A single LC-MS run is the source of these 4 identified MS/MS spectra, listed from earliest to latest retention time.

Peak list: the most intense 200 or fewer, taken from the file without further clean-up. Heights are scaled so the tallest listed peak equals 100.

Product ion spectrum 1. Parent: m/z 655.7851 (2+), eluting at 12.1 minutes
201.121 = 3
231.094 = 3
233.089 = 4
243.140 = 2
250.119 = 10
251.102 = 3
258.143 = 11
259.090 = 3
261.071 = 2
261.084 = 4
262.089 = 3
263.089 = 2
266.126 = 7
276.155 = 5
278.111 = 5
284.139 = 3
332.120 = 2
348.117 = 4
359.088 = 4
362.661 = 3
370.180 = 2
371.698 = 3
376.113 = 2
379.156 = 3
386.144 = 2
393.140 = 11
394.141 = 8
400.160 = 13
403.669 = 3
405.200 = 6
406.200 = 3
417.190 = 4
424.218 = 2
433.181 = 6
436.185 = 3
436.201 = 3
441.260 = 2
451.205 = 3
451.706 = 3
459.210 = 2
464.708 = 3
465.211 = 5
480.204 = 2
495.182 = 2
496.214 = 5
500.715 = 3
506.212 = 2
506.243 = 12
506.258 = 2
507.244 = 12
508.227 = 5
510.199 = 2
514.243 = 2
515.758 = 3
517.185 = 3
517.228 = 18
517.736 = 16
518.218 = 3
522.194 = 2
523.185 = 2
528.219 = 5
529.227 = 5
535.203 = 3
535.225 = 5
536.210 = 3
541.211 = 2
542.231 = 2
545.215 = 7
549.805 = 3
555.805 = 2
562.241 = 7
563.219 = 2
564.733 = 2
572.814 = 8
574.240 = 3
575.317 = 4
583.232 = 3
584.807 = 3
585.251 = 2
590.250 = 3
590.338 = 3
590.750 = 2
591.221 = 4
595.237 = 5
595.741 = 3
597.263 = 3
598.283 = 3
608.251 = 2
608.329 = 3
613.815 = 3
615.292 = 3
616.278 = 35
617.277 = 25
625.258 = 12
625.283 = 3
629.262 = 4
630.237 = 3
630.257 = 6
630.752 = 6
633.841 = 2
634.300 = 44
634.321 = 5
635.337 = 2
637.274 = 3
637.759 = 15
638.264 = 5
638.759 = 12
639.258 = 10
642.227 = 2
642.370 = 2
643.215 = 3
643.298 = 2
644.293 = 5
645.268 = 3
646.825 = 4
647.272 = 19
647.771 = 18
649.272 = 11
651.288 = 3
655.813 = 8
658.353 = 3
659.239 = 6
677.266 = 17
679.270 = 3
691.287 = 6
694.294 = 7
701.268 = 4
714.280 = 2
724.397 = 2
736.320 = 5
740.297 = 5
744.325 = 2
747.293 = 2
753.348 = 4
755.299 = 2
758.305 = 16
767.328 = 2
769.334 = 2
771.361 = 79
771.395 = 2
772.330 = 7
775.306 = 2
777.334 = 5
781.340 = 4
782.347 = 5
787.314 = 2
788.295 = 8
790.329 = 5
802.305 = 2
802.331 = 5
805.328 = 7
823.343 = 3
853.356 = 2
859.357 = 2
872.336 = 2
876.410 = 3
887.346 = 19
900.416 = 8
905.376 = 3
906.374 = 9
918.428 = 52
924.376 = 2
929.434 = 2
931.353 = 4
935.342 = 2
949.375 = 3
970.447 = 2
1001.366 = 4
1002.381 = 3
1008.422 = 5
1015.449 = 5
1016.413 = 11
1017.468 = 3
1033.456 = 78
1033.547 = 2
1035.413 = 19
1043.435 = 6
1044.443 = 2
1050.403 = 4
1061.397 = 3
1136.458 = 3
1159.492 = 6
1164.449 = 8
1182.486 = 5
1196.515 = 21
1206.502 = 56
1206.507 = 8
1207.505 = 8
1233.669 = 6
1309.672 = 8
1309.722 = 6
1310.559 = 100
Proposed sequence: NYDFHQTEEK
Match confidence: 99%
Calculated monoisotopic mass: 1309.5575 Da
Mass error: -1.4 ppm
Neutral mass: 1309.556 Da
Explained peaks: 250.119: a2+, 258.143: y2-H2O+, 259.090: internal EE, 261.084: b2-NH3+, 266.126: internal HQ, 276.155: y2+, 278.111: b2+, 376.113: b3-NH3+, 393.140: b3+, 400.160: internal DFH, 405.200: y3+, 406.200: y3+ isotope, 451.205: y7-NH3++, 496.214: internal HQTE, 506.243: y4+, 508.227: y8-H2O++, 514.243: internal FHQT, 517.228: y8++, 518.218: b8++, 522.194: b4-H2O+, 523.185: b4-NH3+, 528.219: internal DFHQ, 563.219: internal YDFH, 590.250: y9-NH3++, 590.750: y9-NH3++ isotope, 634.300: y5+, 647.272: parent-NH3++, 647.771: parent-NH3++ isotope, 649.272: a5+, 677.266: b5+, 753.348: y6-H2O+, 771.361: y6+, 777.334: a6+, 787.314: b6-H2O+, 788.295: b6-NH3+, 805.328: b6+, 900.416: y7-H2O+, 906.374: b7+, 918.428: y7+, 1015.449: y8-H2O+, 1016.413: y8-NH3+, 1033.456: y8+, 1035.413: b8+, 1136.458: a9+, 1164.449: b9+, 1196.515: y9+, 1310.559: parent+

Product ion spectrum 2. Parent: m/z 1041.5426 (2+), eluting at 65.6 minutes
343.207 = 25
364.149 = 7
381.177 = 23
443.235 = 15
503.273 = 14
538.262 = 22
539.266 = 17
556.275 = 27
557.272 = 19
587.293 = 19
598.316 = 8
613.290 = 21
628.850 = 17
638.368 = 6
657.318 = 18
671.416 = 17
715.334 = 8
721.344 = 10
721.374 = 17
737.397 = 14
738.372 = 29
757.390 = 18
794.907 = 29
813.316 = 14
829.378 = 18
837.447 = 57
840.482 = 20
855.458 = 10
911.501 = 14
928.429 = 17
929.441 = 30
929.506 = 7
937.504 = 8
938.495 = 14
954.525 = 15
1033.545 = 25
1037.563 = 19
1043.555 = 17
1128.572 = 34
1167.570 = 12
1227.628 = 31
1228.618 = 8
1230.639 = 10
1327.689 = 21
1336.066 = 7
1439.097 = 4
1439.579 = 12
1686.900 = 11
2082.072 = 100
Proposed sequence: NPVSSATVVVTVVNENEAPR
Match confidence: 90%
Calculated monoisotopic mass: 2081.0753 Da
Mass error: -2.2 ppm
Neutral mass: 2081.071 Da
Explained peaks: 343.207: y3+, 381.177: b4-NH3+, 538.262: b6-H2O+, 556.275: b6+, 657.318: b7+, 715.334: y6+, 738.372: b8-H2O+, 829.378: y7+, 837.447: b9-H2O+, 855.458: b9+, 937.504: b10-NH3+, 954.525: b10+, 1037.563: b11-H2O+, 1128.572: y10+, 1227.628: y11+, 2082.072: parent+

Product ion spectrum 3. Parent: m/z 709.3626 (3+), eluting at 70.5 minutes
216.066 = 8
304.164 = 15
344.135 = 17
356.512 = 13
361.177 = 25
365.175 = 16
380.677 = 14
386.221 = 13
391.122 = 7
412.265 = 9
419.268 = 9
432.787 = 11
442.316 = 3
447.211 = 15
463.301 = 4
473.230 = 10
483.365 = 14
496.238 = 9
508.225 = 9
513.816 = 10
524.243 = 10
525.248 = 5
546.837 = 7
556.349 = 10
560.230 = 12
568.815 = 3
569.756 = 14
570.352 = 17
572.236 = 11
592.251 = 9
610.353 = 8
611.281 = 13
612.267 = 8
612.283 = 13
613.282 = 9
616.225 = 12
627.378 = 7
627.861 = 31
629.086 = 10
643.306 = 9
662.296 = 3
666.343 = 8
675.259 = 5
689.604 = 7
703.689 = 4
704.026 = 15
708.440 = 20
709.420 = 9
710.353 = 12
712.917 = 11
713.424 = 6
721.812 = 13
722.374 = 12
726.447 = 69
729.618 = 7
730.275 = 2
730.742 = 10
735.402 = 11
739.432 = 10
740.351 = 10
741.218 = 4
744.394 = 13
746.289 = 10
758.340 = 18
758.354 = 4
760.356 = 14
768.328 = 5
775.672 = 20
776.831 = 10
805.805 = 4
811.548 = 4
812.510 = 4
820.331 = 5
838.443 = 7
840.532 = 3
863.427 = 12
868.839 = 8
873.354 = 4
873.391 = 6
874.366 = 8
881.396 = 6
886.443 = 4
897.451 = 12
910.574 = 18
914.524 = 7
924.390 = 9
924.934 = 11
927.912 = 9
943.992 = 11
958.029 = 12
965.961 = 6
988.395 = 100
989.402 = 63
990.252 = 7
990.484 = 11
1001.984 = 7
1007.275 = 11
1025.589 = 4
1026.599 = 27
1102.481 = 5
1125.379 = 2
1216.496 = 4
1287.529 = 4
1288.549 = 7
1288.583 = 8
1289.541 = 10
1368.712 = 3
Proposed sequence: KKLEQVLADLDDFSYGER
Match confidence: 99%
Calculated monoisotopic mass: 2125.0691 Da
Mass error: -1.5 ppm
Neutral mass: 2125.066 Da
Explained peaks: 304.164: y2+, 361.177: y3+, 524.243: y4+, 525.248: y4+ isotope, 610.353: b5-NH3+, 611.281: y5+, 627.378: b5+, 703.689: parent-NH3+++, 726.447: b6+, 740.351: y6-H2O+, 758.354: y6+, 873.391: y7+, 910.574: b8+, 988.395: y8+, 989.402: y8+ isotope, 990.484: y17-H2O++, 1025.589: b9+, 1216.496: y10+, 1287.529: y11+, 1368.712: b12+

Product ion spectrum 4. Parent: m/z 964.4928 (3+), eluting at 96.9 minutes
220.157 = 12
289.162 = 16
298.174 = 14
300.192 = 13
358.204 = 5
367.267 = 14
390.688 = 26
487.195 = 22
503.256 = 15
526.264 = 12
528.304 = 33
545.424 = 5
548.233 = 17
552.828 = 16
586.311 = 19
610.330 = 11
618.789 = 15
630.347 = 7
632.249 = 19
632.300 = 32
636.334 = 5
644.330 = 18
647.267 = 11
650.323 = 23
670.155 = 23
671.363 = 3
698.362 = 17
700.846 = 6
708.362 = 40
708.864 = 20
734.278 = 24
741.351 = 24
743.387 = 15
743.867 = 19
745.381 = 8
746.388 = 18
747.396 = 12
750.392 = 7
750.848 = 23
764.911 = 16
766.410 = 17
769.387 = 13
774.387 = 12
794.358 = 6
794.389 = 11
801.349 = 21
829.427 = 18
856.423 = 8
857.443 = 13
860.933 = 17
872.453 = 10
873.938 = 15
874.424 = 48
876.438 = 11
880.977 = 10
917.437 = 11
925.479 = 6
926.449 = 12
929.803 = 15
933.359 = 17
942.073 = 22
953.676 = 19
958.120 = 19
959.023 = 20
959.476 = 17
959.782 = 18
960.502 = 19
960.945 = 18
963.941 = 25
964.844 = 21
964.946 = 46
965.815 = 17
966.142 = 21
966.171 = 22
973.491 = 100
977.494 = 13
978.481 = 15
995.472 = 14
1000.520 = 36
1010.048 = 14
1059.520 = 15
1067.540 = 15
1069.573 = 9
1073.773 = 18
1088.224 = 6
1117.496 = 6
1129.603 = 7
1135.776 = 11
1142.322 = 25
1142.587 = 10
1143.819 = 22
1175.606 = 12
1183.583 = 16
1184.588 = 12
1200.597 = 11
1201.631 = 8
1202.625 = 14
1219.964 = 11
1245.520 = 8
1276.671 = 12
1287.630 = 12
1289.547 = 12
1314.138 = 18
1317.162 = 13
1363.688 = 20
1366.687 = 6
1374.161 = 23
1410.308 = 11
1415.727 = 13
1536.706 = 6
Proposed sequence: VVTLDTNFSPVNQLYNIVELEDVNR
Match confidence: 99%
Calculated monoisotopic mass: 2890.4713 Da
Mass error: -5.1 ppm
Neutral mass: 2890.457 Da
Explained peaks: 289.162: y2+, 300.192: b3+, 503.256: y4+, 528.304: b5+, 632.300: y5+, 743.387: b7+, 745.381: y6+, 856.423: y7-H2O+, 872.453: b8-H2O+, 874.424: y7+, 959.476: b9-H2O+, 973.491: y8+, 977.494: b9+, 1183.583: y10-NH3+, 1184.588: y10-NH3+ isotope, 1287.630: y22-H2O++, 1363.688: y11+, 1415.727: b13+

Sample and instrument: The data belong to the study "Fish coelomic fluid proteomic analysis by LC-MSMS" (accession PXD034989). Digest: trypsin. The instrument in this experiment was timsTOF Pro.